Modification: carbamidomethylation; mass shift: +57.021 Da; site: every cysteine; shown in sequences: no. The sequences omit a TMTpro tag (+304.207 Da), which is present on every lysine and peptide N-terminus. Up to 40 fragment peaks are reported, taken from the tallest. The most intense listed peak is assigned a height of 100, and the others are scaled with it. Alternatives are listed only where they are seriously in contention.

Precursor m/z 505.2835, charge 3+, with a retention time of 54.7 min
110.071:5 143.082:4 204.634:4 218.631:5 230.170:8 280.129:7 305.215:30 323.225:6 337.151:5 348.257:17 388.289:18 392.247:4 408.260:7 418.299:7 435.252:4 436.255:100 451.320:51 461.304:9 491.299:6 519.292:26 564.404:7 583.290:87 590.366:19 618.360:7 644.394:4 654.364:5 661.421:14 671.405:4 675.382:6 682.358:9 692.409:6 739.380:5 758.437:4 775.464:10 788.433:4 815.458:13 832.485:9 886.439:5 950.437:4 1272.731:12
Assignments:
- y1 +K, 451.320
- y2 +L, 564.404
- y3 +N(-nh3), 661.421
- y4 +N, 775.464
- y5 +G, 832.485
- b1 +M, 436.255
- b2 +M(ox), 583.290
- b3 +V, 682.358
- b4 +G, 739.380
- b6 +NN(-nh3), 950.437
- y3-NH3, 644.394
- y4-NH3, 758.437
- y5-NH3, 815.458
- b2-CH4SO, 519.292
- b3-CH4SO, 618.360
- b4-CH4SO, 675.382
- b6-CH4SO, 886.439
- a1, 408.260
- a3, 654.364
- tag ion, 305.215
First choice: MM(ox)VGNN(-nh3)LK
Confidence in the match: moderate

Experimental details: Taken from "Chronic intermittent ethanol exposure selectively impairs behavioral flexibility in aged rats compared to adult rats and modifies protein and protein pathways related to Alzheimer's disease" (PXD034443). The analysed material came from Rattus norvegicus. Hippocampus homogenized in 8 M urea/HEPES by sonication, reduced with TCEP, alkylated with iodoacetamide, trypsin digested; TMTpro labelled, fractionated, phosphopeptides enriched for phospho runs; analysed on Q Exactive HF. The sample: material: hippocampus; time: young adult (8 weeks old at start); tmt mix: ethanol gavage and water gavage rats; fraction: 12. The proteins had been digested by trypsin. The mass spectrometer used for acquisition was Q Exactive HF.